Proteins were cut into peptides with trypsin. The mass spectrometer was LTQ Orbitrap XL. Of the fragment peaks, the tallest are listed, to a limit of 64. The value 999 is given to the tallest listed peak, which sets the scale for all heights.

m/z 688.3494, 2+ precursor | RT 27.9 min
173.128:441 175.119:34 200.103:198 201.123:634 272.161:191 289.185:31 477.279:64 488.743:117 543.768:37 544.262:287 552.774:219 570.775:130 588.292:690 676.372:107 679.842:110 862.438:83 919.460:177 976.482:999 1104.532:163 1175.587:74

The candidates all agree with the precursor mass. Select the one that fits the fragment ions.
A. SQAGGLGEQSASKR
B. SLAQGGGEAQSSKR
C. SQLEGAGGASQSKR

Option B.

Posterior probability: 99%
Annotated peaks:
| m/z | ion |
|---|---|
| 175.119 | y_1+ +R |
| 477.279 | y_4+ +SSK |
| 676.372 | y_6+ +AQ |
| 862.438 | y_8+ +GE |
| 919.460 | y_9+ +G |
| 976.482 | y_10+ +G |
| 488.743 | y_10++ |
| 1104.532 | y_11+ +Q |
| 552.774 | y_11++ |
| 1175.587 | y_12+ +A |
| 588.292 | y_12++ |
| 201.123 | b_2+ +SL |
| 272.161 | b_3+ +A |
| 543.768 | y_11-H2O++ |
| 544.262 | y_11-NH3++ |
| 173.128 | a_2+ |
| 679.842 | p-NH3++ |
| 200.103 | int AQ |